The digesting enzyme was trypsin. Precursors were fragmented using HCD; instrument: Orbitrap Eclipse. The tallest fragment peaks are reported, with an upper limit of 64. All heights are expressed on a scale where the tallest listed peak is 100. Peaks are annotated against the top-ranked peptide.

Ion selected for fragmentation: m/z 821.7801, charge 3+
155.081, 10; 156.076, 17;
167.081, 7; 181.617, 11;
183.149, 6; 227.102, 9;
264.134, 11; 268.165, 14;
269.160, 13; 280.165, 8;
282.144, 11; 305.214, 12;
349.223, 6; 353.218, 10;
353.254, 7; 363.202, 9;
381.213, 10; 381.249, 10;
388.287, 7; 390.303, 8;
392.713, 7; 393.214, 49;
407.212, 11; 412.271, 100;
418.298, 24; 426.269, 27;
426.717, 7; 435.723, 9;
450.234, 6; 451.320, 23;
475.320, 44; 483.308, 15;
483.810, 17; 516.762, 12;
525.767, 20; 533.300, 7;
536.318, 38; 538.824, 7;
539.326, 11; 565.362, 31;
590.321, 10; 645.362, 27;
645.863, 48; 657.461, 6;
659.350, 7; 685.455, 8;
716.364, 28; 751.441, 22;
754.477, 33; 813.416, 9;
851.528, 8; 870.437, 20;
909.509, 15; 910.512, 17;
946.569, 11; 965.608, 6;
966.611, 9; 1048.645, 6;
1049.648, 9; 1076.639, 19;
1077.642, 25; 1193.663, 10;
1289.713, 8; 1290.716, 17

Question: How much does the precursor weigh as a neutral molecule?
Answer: By the relation M = (m/z − 1.00728) × 3, M is 2462.318 Da.

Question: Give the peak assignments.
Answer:
y1 +K(tmtpro): 451.320
y2 +N: 565.362
y3 +W: 751.441
y5 +SA: 909.509
y9: 1289.713
y9^2: 645.362
b1 +(tmtpro)-L: 418.298
b2 +G: 475.320
b4 +PI: 685.455
b5-98: 754.477
b6-98: 851.528
b8-98: 1076.639
a1: 390.303
a4: 657.461
int(PPS-18): 264.134
int(GPI): 268.165
int(PPS): 282.144
int(PPSV): 381.213
tag ion: 305.214
y5 M+1: 910.512
b8-98 M+1: 1077.642

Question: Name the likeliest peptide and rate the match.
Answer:
#1 (tmtpro)-LGPIS(ph)PPQPPSVSAWNK(tmtpro)	almost certain

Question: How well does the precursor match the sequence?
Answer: theoretical_mz=821.7813; error=-1.4 ppm.

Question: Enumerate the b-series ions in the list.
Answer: b1, b2 and b4.

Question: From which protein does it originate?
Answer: Protein PRRC2C (PRRC2C, Q9Y520), residues 2009 to 2025.